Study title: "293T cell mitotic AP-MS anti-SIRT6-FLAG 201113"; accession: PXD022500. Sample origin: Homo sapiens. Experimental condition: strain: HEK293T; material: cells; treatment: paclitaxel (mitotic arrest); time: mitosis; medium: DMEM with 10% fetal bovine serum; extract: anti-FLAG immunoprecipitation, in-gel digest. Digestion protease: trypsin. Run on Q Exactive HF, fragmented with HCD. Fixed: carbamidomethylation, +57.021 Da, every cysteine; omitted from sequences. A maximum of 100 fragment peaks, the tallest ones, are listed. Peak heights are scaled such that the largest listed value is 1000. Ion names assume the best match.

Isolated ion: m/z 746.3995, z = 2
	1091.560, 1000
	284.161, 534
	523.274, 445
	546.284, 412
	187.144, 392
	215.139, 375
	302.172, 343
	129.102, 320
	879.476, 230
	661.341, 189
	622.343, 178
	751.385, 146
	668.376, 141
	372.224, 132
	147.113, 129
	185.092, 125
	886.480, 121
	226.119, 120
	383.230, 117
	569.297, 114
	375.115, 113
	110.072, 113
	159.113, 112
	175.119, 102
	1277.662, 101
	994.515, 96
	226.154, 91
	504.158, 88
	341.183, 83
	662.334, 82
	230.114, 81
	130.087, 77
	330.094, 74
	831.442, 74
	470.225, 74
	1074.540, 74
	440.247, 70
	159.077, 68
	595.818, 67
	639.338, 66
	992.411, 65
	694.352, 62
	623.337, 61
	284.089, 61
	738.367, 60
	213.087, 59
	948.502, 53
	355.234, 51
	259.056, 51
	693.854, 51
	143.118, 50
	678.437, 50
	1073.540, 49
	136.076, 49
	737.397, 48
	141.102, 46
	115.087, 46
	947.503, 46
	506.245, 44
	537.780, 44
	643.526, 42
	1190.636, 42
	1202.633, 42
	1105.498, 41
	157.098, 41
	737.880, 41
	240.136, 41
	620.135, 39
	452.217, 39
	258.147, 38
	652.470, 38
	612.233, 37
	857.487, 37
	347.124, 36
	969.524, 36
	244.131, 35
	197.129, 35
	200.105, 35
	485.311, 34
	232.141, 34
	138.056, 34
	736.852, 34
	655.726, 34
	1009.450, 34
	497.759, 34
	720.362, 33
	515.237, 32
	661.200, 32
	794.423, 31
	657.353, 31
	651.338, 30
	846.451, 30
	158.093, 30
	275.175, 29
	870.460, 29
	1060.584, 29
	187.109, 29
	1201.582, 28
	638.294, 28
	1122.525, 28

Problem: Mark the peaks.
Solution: 175.119 [y1+], 232.141 [y2+], 523.274 [y5+], 622.343 [y6+], 751.385 [y7+], 879.476 [y8+], 440.247 [y8++], 994.515 [y9+], 497.759 [y9++], 1091.560 [y10+], 546.284 [y10++], 1190.636 [y11+], 595.818 [y11++], 1277.662 [y12+], 639.338 [y12++], 215.139 [b2+], 302.172 [b3+], 870.460 [b8+], 969.524 [b9+], 158.093 [y1-NH3+], 506.245 [y5-NH3+], 1073.540 [y10-H2O+], 1074.540 [y10-NH3+], 197.129 [b2-H2O+], 284.161 [b3-H2O+], 383.230 [b4-H2O+], 187.144 [a2+], 737.397 [p-H2O++], 737.880 [p-NH3++], 159.113 [int SV-CO], 185.092 [int PD-CO], 187.109 [int SV], 213.087 [int PD], 240.136 [int KE-H2O], 244.131 [int DK], 258.147 [int KE], 341.183 [int PDK], 470.225 [int PDKE], 569.297 [int PDKEV], 110.072 [immonium H]

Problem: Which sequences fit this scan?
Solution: TLSVPDKEVPGHGR (0.99)

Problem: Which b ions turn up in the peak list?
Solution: b2, b3, b8 and b9.

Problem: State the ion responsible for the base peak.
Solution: m/z 1091.560 represents y10+, namely the last 10 residues (PDKEVPGHGR), charge 1+.

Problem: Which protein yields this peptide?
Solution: Holliday junction recognition protein (HJURP, Q8NCD3), residues 561 to 574.